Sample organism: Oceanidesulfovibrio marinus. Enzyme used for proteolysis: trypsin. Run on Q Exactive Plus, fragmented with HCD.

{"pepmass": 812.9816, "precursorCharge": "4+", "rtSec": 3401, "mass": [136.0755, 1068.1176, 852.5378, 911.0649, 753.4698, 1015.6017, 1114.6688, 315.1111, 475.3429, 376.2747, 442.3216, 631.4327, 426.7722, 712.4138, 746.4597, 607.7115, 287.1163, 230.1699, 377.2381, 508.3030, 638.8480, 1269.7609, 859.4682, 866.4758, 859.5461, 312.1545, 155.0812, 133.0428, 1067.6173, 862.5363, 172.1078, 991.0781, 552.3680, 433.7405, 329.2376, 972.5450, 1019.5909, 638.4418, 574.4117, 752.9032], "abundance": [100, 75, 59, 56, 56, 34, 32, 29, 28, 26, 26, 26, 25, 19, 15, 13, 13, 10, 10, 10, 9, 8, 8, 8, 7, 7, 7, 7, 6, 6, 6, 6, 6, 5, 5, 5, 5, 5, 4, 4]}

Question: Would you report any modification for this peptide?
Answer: Yes. Present: a TMT 6/10/11-plex tag on the N-terminus, carbamidomethylation on C11, a TMT 6/10/11-plex tag on K14 and a TMT 6/10/11-plex tag on K24.

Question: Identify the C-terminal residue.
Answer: Lysine, i.e. K.

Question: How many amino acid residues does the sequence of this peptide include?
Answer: The peptide has 24 residues.

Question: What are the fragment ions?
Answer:
133.04 → immonium C(cam)
136.08 → immonium Y
155.08 → PG internal
230.17 → cleaved tag
312.15 → PVD internal
315.11 → PGC(cam) internal
329.24 → b1
376.27 → y1
442.32 → b2
475.34 → y2
552.37 → PPK(tmt) internal
574.41 → y3
607.71 → y13(3+)
631.43 → y4
638.44 → b4
712.41 → y16(3+)
746.46 → y5
753.47 → b5
852.54 → b6
859.55 → y6
862.54 → y12(2+)
866.48 → PGC(cam)PPK(tmt) internal
911.06 → y13(2+)
991.08 → y14(2+)
1015.60 → b7
1019.59 → y15(2+)
1068.12 → y16(2+)
1114.67 → b8
1269.76 → y10

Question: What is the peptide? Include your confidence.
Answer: (tmt)-VIPVDVYVPGC(cam)PPK(tmt)PEAIIDGVVK(tmt)
Reliability: 0.99